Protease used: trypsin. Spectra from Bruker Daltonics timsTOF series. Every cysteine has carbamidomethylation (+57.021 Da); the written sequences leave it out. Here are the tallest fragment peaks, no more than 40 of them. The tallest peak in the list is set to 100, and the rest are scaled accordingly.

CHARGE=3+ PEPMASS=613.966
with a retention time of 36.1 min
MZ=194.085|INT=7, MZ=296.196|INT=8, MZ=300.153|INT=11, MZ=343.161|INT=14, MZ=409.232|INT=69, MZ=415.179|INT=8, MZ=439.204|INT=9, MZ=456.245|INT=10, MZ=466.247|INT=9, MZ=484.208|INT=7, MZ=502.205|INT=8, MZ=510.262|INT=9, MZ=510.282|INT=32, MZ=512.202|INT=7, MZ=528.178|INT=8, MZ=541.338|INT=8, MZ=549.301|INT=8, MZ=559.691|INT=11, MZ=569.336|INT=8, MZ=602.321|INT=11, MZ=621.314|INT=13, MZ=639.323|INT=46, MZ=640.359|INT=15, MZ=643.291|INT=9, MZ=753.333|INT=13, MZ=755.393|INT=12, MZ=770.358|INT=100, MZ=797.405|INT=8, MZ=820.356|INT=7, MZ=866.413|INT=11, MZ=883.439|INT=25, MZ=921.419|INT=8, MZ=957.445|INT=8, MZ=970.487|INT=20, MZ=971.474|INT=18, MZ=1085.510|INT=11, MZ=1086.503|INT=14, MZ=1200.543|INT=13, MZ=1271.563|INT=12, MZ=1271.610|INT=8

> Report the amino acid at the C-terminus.
Arginine, written R.

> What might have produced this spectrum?
LNLDLADDSLMETPHR (prob. 98%)

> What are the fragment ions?
  343.161 int. NLD
  409.232 y3
  456.245 b4
  510.282 y4
  541.338 a5
  569.336 b5
  621.314 y5-H2O
  639.323 y5
  640.359 b6
  753.333 y6-NH3
  755.393 b7
  770.358 y6
  866.413 y7-NH3
  883.439 y7
  957.445 b9
  970.487 y8
  1085.510 y9
  1200.543 y10
  1271.563 y11

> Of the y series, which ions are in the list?
y3, y4, y5, y6, y7, y8, y9, y10 and y11.

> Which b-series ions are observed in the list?
b4, b5, b6, b7 and b9.

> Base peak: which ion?
The signal at m/z 770.358 is annotated y6: the last 6 residues (METPHR), charge 1+.

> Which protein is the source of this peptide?
GTP cyclohydrolase 1 (folE, P0A6T7, Escherichia coli), residues 51 to 66.